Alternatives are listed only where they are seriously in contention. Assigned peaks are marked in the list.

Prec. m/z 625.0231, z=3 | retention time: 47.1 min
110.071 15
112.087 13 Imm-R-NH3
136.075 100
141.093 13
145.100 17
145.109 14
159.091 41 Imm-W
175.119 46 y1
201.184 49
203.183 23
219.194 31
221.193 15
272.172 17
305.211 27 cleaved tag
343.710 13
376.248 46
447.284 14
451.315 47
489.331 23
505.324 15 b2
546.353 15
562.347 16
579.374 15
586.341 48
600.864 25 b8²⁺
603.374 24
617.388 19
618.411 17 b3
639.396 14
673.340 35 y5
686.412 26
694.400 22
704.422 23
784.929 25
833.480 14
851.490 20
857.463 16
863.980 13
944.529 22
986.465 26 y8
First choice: (itraq8)-SLIIRPTDQWPSR
Confidence: 90%
Theoretical neutral mass: 1872.0524 Da
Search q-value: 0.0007
Precursor neutral mass: 1872.047 Da
Further peaks fit a co-eluting peptide: (itraq8)-ALQSFYYDQK(itraq8), 3+, precursor 624.34. Ions: 451.315 is y1, 489.331 is b2, 579.374 is y2, 617.388 is b3, 694.400 is y3, 704.422 is b4, 851.490 is b5, 857.463 is y4

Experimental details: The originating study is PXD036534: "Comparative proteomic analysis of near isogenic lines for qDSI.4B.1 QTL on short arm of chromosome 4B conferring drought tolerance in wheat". In terms of species, the sample is from Triticum aestivum. Sample conditions: strain: near-isogenic line pair qDSI.4B.1-8; material: flag leaf; time: 7 days after anthesis; fraction: 8. Cleaved with trypsin. What were the spectra measured on? Q Exactive HF.